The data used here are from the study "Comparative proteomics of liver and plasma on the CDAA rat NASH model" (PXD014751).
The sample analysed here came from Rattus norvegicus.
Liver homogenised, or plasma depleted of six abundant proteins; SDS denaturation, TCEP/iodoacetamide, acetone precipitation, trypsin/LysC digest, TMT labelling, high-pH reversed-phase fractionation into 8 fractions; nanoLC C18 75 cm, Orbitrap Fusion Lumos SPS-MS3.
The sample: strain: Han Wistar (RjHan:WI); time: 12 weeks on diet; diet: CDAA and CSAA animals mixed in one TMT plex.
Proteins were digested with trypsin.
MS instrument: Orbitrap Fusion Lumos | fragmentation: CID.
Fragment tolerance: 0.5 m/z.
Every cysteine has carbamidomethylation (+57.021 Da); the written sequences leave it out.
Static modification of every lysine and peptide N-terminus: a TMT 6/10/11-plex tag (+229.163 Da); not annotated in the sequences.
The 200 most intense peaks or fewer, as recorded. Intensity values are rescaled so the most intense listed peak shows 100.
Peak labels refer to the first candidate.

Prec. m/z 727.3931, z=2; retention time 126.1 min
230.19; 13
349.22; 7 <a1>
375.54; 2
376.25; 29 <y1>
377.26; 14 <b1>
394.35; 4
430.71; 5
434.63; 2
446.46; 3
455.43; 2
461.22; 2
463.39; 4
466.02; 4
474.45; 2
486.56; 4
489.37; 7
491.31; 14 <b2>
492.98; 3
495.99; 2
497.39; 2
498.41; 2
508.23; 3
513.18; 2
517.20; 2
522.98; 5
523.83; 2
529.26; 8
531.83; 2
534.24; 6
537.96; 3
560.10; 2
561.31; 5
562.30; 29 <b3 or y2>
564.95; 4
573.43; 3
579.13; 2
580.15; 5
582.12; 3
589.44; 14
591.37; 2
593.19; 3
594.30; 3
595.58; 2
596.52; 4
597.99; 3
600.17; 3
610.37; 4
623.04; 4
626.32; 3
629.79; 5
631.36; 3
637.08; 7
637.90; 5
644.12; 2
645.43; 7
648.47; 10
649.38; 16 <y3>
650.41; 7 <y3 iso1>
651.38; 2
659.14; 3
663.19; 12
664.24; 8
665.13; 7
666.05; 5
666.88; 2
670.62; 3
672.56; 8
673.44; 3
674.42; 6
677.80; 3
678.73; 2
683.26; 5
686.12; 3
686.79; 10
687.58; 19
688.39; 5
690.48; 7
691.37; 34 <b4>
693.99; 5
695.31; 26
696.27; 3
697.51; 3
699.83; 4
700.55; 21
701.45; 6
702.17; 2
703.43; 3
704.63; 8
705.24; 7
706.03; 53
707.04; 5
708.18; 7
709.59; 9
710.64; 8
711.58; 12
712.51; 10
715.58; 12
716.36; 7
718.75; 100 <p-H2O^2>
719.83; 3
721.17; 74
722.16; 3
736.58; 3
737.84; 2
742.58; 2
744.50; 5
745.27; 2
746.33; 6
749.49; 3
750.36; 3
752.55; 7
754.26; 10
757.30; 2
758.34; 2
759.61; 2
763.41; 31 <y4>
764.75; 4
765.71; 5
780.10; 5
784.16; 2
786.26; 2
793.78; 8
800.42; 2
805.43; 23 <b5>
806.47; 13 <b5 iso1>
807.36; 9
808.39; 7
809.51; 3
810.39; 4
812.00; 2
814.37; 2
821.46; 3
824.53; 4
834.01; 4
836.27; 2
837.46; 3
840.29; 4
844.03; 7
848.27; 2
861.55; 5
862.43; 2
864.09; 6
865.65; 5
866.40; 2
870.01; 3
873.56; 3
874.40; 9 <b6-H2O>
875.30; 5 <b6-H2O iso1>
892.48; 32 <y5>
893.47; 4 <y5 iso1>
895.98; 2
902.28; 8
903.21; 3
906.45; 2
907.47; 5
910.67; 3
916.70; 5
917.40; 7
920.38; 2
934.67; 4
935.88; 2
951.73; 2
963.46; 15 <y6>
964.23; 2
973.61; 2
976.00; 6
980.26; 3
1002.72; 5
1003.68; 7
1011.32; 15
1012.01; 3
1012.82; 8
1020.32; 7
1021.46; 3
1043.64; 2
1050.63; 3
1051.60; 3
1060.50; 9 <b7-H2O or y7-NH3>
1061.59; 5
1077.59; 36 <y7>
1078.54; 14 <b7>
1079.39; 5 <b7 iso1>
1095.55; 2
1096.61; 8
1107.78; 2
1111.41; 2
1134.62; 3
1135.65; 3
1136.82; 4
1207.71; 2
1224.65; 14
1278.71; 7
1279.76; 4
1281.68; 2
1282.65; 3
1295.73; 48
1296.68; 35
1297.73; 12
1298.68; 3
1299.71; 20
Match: FNAENSWK
Match probability: 0.99
Theoretical neutral mass: 1452.7767 Da
Source protein: Aldehyde oxidase 1 (Aox1, Q9Z0U5)
Taxon: Rattus norvegicus
Observed mass: 1452.772 Da
Residues whose order the peaks leave open: S6-W7